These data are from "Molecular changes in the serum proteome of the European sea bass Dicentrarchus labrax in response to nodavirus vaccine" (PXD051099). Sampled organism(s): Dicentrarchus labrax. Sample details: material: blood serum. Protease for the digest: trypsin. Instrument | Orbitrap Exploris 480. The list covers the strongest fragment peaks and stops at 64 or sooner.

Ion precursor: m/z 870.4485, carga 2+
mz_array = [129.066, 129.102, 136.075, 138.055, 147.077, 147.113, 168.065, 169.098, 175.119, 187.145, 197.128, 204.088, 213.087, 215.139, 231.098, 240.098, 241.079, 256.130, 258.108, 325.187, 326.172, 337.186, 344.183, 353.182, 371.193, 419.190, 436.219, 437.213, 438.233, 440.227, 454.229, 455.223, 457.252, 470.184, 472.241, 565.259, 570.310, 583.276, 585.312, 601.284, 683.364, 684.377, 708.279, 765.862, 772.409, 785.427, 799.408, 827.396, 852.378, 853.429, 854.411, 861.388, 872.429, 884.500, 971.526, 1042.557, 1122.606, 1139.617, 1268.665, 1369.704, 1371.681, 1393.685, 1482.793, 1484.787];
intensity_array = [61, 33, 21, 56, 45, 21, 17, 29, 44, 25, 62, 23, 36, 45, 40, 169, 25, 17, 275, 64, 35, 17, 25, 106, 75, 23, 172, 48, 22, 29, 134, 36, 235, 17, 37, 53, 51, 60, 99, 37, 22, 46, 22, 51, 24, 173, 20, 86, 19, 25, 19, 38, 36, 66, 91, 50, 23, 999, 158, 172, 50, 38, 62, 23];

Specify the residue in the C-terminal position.
Residue: arginine (R).

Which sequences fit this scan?
#1 EQLTQ[Deamidated]PASVTVQPGQR	very strong

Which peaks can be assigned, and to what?
175.119,y1
457.252,y4
585.312,y5
684.377,y6
785.427,y7
884.500,y8
971.526,y9
1042.557,y10
1139.617,y11
570.310,y11++
1268.665,y12
1369.704,y13
1482.793,y14
258.108,b2
371.193,b3
472.241,b4
601.284,b5
440.227,y4-NH3
240.098,b2-H2O
241.079,b2-NH3
353.182,b3-H2O
454.229,b4-H2O
583.276,b5-H2O
169.098,internal-PA
187.145,internal-LT-CO
197.128,internal-LT-H2O
213.087,internal-TQ[Deamidated]-H2O
215.139,internal-LT
231.098,internal-TQ[Deamidated]
256.130,internal-PAS
325.187,internal-VQP
326.172,internal-LTQ[Deamidated]-H2O
344.183,internal-LTQ[Deamidated]

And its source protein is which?
IgD heavy chain transmembrane form (A0A2H4FY98), residues 19 to 34 (shared; other genes: 13).

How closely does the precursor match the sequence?
m/z (calc) = 870.4498; error = -1.5 ppm.

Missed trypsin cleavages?
The peptide contains none.